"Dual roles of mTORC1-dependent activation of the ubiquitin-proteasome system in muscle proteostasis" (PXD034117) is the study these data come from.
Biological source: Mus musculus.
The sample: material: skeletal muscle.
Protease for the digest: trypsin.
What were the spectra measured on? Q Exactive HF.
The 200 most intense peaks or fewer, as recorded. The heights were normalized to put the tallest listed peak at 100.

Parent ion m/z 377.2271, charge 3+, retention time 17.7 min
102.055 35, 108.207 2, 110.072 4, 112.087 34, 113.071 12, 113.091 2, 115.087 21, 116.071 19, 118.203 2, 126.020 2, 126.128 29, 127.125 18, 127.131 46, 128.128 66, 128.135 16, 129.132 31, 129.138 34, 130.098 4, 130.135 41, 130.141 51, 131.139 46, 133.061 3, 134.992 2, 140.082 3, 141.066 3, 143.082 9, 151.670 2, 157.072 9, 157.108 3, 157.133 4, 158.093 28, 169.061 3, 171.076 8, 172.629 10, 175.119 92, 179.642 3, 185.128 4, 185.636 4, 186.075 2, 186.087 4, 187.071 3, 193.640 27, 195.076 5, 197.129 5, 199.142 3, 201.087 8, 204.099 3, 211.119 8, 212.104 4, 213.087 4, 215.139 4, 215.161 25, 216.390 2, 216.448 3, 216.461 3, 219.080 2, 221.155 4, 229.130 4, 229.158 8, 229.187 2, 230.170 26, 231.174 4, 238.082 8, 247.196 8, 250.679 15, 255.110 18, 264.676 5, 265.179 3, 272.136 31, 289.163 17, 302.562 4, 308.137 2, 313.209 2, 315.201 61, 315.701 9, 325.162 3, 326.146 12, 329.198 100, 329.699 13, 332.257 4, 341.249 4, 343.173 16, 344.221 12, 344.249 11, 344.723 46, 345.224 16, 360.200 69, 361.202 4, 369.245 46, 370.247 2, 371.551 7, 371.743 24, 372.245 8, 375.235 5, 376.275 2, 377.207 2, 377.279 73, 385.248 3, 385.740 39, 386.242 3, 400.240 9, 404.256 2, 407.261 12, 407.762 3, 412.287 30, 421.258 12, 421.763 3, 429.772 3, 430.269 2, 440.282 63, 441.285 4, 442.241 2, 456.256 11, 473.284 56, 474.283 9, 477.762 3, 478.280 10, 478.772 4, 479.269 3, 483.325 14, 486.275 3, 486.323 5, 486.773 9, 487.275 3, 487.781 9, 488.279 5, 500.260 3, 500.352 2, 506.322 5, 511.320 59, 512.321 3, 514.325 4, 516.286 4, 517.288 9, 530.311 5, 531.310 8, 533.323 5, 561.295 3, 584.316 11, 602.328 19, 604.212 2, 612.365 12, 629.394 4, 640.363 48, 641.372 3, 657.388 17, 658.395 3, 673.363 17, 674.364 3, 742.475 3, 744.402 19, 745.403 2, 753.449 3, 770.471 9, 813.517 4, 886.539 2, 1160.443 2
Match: (+229.16)-RAAELANR (99%)
Modified residues: a TMT 6/10/11-plex tag on the N-terminus; Theoretical neutral mass: 1128.6566 Da; Matched intensity: 64%; Cleavages seen: 7 of 7; Protein: Nebulin-related-anchoring protein (Nrap, Q80XB4); Protein's organism: Mus musculus
Peak identities: 175.119 -> y1, 289.163 -> y2, 360.200 -> y3, 473.284 -> y4, 602.328 -> y5, 673.363 -> y6, 744.402 -> y7, 193.640 -> b1^2, 229.158 -> b2^2, 264.676 -> b3^2, 657.388 -> b4, 329.198 -> b4^2, 770.471 -> b5, 385.740 -> b5^2, 421.258 -> b6^2, 478.280 -> b7^2, 157.108 -> y1-H2O, 158.093 -> y1-NH3, 272.136 -> y2-NH3, 343.173 -> y3-NH3, 456.256 -> y4-NH3, 584.316 -> y5-H2O, 440.282 -> b2-NH3, 511.320 -> b3-NH3, 640.363 -> b4-NH3, 753.449 -> b5-NH3, 500.352 -> a3, 629.394 -> a4, 742.475 -> a5, 371.551 -> prec-NH3^3, 115.087 -> int(AA-CO), 143.082 -> int(AA), 157.133 -> int(LA-CO), 185.128 -> int(LA), 186.087 -> int(AN), 201.087 -> int(AE), 102.055 -> immonium E, 112.087 -> immonium R-NH3, 230.170 -> whole tag, 126.128 -> reporter ion, 127.125 -> reporter ion, 127.131 -> reporter ion, 128.128 -> reporter ion, 128.135 -> reporter ion, 129.132 -> reporter ion, 129.138 -> reporter ion, 130.135 -> reporter ion, 130.141 -> reporter ion, 131.139 -> reporter ion, 113.091 -> immonium R-NH3 13C, 231.174 -> whole tag 13C, 265.179 -> b3^2 13C, 329.699 -> b4^2 13C, 361.202 -> y3 13C, 386.242 -> b5^2 13C, 421.763 -> b6^2 13C, 441.285 -> b2-NH3 13C, 474.283 -> y4 13C, 512.321 -> b3-NH3 13C, 641.372 -> b4-NH3 13C, 658.395 -> b4 13C, 674.364 -> y6 13C, 745.403 -> y7 13C